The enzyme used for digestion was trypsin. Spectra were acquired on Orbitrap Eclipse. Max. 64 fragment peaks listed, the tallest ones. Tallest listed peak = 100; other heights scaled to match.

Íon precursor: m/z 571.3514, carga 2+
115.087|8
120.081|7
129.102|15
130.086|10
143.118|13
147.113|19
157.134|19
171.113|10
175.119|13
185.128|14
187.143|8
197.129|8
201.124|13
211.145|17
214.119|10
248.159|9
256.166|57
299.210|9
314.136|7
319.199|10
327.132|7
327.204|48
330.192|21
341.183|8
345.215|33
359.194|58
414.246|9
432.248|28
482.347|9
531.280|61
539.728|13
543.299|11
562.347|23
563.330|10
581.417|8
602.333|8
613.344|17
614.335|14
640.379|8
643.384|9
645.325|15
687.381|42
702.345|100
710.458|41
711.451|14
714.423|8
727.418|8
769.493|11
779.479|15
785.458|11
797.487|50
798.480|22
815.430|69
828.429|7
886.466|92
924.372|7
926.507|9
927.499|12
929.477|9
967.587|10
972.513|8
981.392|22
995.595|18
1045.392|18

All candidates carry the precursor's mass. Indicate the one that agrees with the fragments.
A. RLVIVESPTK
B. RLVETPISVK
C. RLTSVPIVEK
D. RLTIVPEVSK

The answer is RLVIVESPTK, option A.

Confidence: 0.99
Annotated peaks: 797.487 (b7); 327.204 (y3-H2O); 710.458 (b6); 345.215 (y3); 432.248 (y4); 562.347 (precursor-H2O 2+); 147.113 (y1); 995.595 (b9); 129.102 (y1-H2O); 779.479 (b7-H2O); 769.493 (a7); 130.086 (y1-NH3); 967.587 (y9-H2O); 482.347 (b4); 248.159 (y2); 581.417 (b5); 314.136 (int ESP)